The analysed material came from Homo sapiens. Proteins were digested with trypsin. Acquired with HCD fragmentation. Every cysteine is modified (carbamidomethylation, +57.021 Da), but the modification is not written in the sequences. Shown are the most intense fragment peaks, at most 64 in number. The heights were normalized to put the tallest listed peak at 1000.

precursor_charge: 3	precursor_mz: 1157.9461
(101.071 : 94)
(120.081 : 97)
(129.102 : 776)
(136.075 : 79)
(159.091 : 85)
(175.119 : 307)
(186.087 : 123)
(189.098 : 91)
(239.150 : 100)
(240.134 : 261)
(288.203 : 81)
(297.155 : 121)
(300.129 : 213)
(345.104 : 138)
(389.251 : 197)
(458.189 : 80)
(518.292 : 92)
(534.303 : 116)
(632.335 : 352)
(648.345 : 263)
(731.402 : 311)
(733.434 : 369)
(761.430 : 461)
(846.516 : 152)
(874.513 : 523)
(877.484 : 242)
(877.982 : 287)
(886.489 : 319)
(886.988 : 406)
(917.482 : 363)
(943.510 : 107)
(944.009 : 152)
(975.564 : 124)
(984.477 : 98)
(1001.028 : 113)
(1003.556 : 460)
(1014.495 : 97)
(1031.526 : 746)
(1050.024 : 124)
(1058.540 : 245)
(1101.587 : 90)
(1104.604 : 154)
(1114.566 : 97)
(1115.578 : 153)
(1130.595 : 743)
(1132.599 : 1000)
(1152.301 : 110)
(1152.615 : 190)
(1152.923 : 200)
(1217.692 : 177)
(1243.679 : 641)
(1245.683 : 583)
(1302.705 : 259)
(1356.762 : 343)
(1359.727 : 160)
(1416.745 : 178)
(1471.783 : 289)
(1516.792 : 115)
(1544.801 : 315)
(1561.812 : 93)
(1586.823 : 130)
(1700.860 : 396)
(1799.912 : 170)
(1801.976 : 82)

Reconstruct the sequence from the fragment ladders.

In neutral form, the 3+ precursor at m/z 1157.9461 has a mass of 3470.816 Da.

Reading the y ions from the C-terminus, with water plus a proton (19.018) as the start:
y1 175.119: +156.101 = R
y2 288.203: +113.084 = L/I
y3 389.251: +101.048 = T
y4 518.292: +129.041 = E
y5 632.335: +114.043 = N
y6 731.402: +99.067 = V
y7 917.482: +186.080 = W
y8 1031.526: +114.044 = N
y9 1130.595: +99.069 = V
y10 1243.679: +113.084 = L/I
y11 1356.762: +113.083 = L/I
y12 1471.783: +115.021 = D
y13 1586.823: +115.040 = D
y14 1700.860: +114.037 = N
y15 1799.912: +99.052 = V
Last y ion to MH+: 1671.91 = a stretch that the mass alone does not identify

b ladder as read from the N-terminus, with a proton (1.007) as the base:
b? 534.303: +533.296 = a stretch that the mass alone does not identify
b? 648.345: +114.042 = N
b? 761.430: +113.085 = L/I
b? 874.513: +113.083 = L/I
b? 1003.556: +129.043 = E
b? 1132.599: +129.043 = E
b? 1245.683: +113.084 = L/I
b? 1302.705: +57.022 = G
b? 1359.727: +57.022 = G
b? 1416.745: +57.018 = G
b? 1544.801: +128.056 = Q

Between the cleavages of b 1544.801 and y 1799.912, by the precursor mass: 128.12 = K

That gives {533.296}NLLEELGGGQKVNDDLLVNWVNETLR; these steps do not settle the rest. Mass does not tell L from I, so L stands for either.

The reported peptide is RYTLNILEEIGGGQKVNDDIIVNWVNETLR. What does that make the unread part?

533.296 = RYTL (calculated 533.296)
Total: 3470.816 Da calculated, 3470.816 Da from the precursor.

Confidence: 99%
Peak annotations: y1+ at 175.119; y2+ at 288.203; y3+ at 389.251; y4+ at 518.292; y5+ at 632.335; y6+ at 731.402; y7+ at 917.482; y8+ at 1031.526; y9+ at 1130.595; y10+ at 1243.679; y11+ at 1356.762; y12+ at 1471.783; y13+ at 1586.823; y14+ at 1700.860; y15+ at 1799.912; b4+ at 534.303; b5+ at 648.345; b6+ at 761.430; b7+ at 874.513; b8+ at 1003.556; b9+ at 1132.599; b10+ at 1245.683; b11+ at 1302.705; b12+ at 1359.727; b13+ at 1416.745; b14+ at 1544.801; b16++ at 886.489; b17++ at 943.510; b18++ at 1001.028; b19++ at 1058.540; y8-NH3+ at 1014.495; b9-NH3+ at 1115.578; b16-H2O++ at 877.484; b16-NH3++ at 877.982; b19-NH3++ at 1050.024; a6+ at 733.434; a7+ at 846.516; a8+ at 975.564; a9+ at 1104.604; a10+ at 1217.692; internal GQ at 186.087; internal GGGQ at 300.129; internal NDD at 345.104; internal NDDI at 458.189; imm Q at 101.071; imm Y at 136.075; imm W at 159.091; b16++ M+1 at 886.988; b17++ M+1 at 944.009